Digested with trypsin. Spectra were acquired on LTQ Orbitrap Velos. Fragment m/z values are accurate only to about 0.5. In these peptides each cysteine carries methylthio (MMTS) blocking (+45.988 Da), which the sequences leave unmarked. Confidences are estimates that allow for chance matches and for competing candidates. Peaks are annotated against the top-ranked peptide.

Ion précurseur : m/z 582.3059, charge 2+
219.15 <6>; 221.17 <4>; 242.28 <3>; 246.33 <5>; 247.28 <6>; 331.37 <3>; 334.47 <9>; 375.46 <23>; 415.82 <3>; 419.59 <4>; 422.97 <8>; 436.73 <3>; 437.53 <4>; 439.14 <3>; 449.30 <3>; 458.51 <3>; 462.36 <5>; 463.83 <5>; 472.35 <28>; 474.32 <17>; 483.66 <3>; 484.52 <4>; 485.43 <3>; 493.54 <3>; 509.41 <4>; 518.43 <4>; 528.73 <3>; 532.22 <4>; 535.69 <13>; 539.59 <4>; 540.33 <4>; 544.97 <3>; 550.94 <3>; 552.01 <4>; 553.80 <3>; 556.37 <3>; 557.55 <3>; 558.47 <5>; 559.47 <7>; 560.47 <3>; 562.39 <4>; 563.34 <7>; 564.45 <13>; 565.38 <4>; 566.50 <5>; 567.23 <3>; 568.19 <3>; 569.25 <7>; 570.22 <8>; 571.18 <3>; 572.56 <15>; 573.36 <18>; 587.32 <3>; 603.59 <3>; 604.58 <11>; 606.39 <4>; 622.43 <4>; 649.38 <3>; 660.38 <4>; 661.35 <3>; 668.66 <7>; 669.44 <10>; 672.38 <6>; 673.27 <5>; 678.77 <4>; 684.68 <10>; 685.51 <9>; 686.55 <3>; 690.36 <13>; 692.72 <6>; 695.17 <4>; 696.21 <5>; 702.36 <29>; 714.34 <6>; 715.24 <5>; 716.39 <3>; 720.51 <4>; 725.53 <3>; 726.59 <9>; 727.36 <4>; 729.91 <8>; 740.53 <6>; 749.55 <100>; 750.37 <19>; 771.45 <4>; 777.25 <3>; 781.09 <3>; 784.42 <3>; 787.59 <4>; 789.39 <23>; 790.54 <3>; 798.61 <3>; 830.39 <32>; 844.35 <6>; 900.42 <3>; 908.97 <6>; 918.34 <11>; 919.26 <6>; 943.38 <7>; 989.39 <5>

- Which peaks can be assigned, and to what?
  375.46: y3 +EAR
474.32: y4 +V
587.32: y5 +L
702.36: y6 +D
830.39: y7 +Q
472.35: y8++ +I
221.17: b2 +GY
462.36: b4 +IQ
690.36: b6 +DL
789.39: b7 +V
918.34: b8 +E
989.39: b9 +A
570.22: y5-NH3
672.38: b6-H2O
771.45: b7-H2O
900.42: b8-H2O
573.36: precursor-H2O++
571.18: y5-NH3 M+1
790.54: b7 M+1
919.26: b8 M+1

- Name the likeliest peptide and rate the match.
  GYIQDLVEAR
ID confidence: 0.99
Also possible: nothing close